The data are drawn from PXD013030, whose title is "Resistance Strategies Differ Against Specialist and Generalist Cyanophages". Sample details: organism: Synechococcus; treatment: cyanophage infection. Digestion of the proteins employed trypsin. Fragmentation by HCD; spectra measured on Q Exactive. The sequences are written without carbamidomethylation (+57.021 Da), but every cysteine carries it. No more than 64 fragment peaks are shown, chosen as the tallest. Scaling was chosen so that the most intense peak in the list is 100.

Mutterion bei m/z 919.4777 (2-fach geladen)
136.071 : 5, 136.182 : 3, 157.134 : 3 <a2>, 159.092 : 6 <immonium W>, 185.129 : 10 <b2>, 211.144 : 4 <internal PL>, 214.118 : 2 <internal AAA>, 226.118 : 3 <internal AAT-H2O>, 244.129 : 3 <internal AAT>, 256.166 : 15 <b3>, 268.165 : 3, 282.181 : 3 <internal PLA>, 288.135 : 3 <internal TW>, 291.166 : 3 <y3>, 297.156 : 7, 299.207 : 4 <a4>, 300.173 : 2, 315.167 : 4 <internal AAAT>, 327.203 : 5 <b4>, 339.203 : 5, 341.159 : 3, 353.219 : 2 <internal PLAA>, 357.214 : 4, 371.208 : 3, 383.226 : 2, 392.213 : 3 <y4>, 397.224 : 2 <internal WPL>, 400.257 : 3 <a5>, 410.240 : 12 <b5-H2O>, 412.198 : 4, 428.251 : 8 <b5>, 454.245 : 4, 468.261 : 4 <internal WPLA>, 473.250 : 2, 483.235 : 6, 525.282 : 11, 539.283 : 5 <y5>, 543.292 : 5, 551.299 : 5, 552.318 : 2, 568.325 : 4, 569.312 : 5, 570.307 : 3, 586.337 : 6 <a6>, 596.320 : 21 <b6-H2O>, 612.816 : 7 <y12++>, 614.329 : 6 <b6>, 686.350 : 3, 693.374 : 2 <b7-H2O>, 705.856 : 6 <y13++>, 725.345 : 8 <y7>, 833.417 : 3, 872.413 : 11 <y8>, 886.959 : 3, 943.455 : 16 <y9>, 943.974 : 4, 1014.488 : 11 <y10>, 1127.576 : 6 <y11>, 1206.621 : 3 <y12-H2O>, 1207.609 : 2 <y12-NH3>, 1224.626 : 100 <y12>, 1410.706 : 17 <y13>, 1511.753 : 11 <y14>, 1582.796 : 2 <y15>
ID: LAAATWPLAAFGEFTSGK (99%)
Elemental formula: C87H128N20O24
Precursor mass error: -0.1 ppm
Share of listed intensity explained: 77%
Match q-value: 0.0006
Precursor neutral mass: 1836.941 Da